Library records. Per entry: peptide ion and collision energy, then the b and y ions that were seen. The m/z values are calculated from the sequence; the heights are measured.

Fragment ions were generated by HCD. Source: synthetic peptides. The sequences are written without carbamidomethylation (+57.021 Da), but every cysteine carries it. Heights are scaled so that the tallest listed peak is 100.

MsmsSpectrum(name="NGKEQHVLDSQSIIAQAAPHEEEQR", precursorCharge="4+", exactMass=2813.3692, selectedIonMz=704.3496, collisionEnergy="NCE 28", ions={175.119: (11, "y1"), 303.178: (17, "y2"), 347.667: (28, "b6^2"), 397.201: (33, "b7^2"), 414.186: (11, "y6^2"), 462.712: (50, "y7^2"), 498.231: (6, "y8^2"), 511.257: (17, "b9^2"), 533.749: (6, "y9^2"), 554.773: (17, "b10^2"), 597.779: (11, "y10^2"), 618.802: (17, "b11^2"), 633.297: (50, "y11^2"), 662.318: (33, "b12^2"), 689.839: (56, "y12^2"), 694.327: (22, "b6"), 718.860: (17, "b13^2"), 746.381: (17, "y13^2"), 775.402: (11, "b14^2"), 789.897: (33, "y14^2"), 793.395: (17, "b7"), 810.921: (11, "b15^2"), 827.364: (11, "y6"), 874.950: (6, "b16^2"), 897.442: (17, "y16^2"), 924.417: (100, "y7"), 954.956: (17, "y17^2"), 995.454: (28, "y8"), 1011.498: (11, "y18^2"), 1021.506: (6, "b9"), 1066.491: (17, "y9"), 1194.550: (11, "y10"), 1265.587: (17, "y11")})

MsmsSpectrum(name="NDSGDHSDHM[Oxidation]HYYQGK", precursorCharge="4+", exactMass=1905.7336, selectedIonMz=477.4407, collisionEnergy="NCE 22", ions={230.077: (14, "b2"), 329.663: (2, "y5^2"), 360.496: (2, "y8^3"), 471.711: (2, "y7^2"), 473.535: (6, "y11^3"), 495.256: (2, "y4"), 511.877: (1, "y12^3"), 530.885: (23, "y13^3"), 540.240: (6, "y8^2"), 559.895: (100, "y14^3"), 598.237: (60, "y15^3"), 641.269: (2, "y10^2"), 658.320: (2, "y5")})

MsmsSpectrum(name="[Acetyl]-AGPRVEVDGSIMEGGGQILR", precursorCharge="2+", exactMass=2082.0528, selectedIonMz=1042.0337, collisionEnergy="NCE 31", ions={175.119: (28, "y1"), 288.203: (4, "y2"), 424.230: (8, "b4"), 523.299: (3, "b5"), 586.367: (3, "y5"), 652.341: (11, "b6"), 700.410: (31, "y7"), 751.410: (4, "b7"), 829.453: (7, "y8"), 866.437: (100, "b8"), 923.458: (3, "b9"), 956.999: (3, "y18^2"), 960.493: (10, "y9"), 985.510: (3, "y19^2"), 1073.577: (4, "y10"), 1160.609: (4, "y11"), 1217.631: (73, "y12"), 1254.615: (6, "b12"), 1332.658: (12, "y13"), 1383.657: (10, "b13"), 1431.726: (7, "y14"), 1440.679: (3, "b14"), 1560.769: (4, "y15")})

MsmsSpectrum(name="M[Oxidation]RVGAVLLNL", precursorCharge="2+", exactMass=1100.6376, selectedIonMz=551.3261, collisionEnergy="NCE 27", ions={132.102: (6, "y1"), 246.145: (45, "y2"), 304.144: (1, "b2"), 315.673: (4, "b6^2"), 359.229: (9, "y3"), 372.215: (31, "b7^2"), 403.212: (1, "b3"), 428.757: (21, "b8^2"), 472.313: (3, "y4"), 485.779: (8, "b9^2"), 531.271: (6, "b5"), 630.339: (55, "b6"), 743.423: (100, "b7"), 856.507: (76, "b8"), 970.550: (12, "b9")})